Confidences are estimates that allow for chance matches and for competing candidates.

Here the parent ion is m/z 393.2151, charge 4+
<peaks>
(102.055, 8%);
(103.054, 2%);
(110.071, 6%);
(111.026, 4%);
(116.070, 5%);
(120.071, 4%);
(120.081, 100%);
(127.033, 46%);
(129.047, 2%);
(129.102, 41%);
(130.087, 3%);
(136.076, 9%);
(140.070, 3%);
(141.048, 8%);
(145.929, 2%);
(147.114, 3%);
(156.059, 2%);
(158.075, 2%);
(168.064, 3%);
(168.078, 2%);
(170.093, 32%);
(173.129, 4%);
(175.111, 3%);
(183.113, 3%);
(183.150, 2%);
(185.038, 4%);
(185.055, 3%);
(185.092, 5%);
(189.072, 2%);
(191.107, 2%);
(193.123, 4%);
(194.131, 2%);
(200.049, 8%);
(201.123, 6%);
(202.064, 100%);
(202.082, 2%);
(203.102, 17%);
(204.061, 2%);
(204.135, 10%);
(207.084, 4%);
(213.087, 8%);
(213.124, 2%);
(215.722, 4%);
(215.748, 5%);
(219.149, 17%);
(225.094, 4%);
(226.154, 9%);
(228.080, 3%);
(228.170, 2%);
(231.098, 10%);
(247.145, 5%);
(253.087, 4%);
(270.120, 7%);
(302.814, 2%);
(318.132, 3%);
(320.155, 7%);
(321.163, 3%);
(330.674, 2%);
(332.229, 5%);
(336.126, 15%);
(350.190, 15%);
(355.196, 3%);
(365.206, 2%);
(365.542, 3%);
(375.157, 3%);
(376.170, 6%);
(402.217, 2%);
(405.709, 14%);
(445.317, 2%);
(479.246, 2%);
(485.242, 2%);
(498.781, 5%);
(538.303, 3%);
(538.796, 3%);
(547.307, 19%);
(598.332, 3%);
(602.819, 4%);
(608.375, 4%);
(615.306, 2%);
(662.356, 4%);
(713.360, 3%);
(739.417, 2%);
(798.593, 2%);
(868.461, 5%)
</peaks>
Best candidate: FVTEPKEMYLKGK (confidence 99%)
Molecular formula: C73H116N16O20S | Precursor mass error: +2.6 ppm | Matched intensity: 37% | Bonds covered: 10 of 12 | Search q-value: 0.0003 | Observed mass: 1568.831 Da
Labelled peaks:
| m/z | ion |
|---|---|
| 120.081 | imm F |
| 129.102 | y(1)-H2O |
| 547.307 | y(9)++ |
| 219.149 | a(2) |
| 204.135 | y(2) |
| 136.076 | imm Y |
| 102.055 | imm E |
| 498.781 | y(8)++ |
| 332.229 | y(3) |
| 868.461 | y(7) |
| 247.145 | b(2) |
| 602.819 | y(10)-H2O++ |
| 662.356 | y(11)++ |
| 608.375 | y(5) |
| 355.196 | int(EPK) |
| 538.796 | y(9)-NH3++ |
| 538.303 | y(9)-H2O++ |
| 147.114 | y(1) |
| 130.087 | y(1)-NH3 |
| 739.417 | y(6) |
| 445.317 | y(4) |
| 365.206 | y(9)+++ |

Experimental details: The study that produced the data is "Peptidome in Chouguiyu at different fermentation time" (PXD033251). The sample was obtained from Siniperca chuatsi. Digestion protocol: none (no protease). Fragment spectra were generated by HCD and measured on Q Exactive HF.